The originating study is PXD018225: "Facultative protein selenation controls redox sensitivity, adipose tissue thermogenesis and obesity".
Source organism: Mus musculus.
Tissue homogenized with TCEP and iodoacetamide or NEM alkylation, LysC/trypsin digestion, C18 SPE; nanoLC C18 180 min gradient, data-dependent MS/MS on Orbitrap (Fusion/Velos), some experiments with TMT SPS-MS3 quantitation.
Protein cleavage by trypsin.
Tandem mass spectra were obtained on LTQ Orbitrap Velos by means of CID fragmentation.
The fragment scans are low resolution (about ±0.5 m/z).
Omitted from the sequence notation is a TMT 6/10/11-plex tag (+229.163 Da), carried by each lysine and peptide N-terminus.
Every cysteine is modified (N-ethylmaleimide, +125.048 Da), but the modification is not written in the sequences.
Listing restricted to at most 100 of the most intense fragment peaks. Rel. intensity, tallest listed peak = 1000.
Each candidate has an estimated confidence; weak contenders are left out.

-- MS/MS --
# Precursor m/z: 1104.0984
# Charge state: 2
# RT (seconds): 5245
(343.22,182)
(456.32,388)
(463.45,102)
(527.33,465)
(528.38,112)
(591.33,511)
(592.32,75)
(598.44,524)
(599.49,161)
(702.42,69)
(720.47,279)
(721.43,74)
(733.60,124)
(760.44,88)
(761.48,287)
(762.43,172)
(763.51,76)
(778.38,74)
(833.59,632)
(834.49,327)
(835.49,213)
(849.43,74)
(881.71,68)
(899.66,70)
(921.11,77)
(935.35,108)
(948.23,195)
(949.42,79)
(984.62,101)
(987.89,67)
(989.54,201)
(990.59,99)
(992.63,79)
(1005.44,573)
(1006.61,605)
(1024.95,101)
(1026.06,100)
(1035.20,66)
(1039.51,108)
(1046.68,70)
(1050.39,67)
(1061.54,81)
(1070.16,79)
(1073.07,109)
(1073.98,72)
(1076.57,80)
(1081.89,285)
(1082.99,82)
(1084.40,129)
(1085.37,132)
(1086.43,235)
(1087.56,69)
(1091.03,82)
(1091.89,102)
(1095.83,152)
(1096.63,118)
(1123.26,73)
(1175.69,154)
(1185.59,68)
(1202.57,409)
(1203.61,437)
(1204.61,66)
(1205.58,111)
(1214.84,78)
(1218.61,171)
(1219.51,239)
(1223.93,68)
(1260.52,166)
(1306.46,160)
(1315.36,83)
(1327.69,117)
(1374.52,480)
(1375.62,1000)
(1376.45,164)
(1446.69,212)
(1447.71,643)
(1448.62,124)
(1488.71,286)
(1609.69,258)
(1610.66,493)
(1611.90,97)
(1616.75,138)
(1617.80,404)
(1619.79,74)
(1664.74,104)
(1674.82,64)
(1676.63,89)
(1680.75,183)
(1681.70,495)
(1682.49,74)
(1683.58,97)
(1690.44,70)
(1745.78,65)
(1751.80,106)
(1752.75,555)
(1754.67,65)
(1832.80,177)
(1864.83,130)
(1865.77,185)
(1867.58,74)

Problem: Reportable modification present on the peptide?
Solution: No, nothing to report.

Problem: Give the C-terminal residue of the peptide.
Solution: It is lysine (K).

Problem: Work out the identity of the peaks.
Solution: {"463.45": "y2", "591.33": "y4", "720.47": "y5", "833.59": "y6", "1005.44": "y8", "1218.61": "y10", "1446.69": "y11", "1609.69": "y12", "1680.75": "y13", "1751.80": "y14", "1864.83": "y15", "343.22": "b1", "456.32": "b2", "527.33": "b3", "598.44": "b4", "761.48": "b5", "989.54": "b6", "1202.57": "b8", "1374.52": "b10", "1616.75": "b12", "702.42": "y5-H2O", "1085.37": "b7-H2O", "1086.43": "b7-NH3", "1185.59": "b8-NH3", "528.38": "b3 iso1", "592.32": "y4 iso1", "599.49": "b4 iso1", "721.43": "y5 iso1", "762.43": "b5 iso1", "834.49": "y6 iso1", "990.59": "b6 iso1", "1865.77": "y15 iso1"}

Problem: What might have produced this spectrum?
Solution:
- LIAAYCNVGDIEGASK (confident)

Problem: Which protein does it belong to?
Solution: Leucine-rich PPR motif-containing protein, mitochondrial (Lrpprc, Q6PB66), residues 202 to 217.

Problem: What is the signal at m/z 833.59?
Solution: m/z 833.59 corresponds to y6, i.e. the last 6 residues (IEGASK), charge 1+.

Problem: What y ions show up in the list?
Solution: y2, y4, y5, y6, y8, y10, y11, y12, y13, y14 and y15.

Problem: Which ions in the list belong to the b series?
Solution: b1, b2, b3, b4, b5, b6, b8, b10 and b12.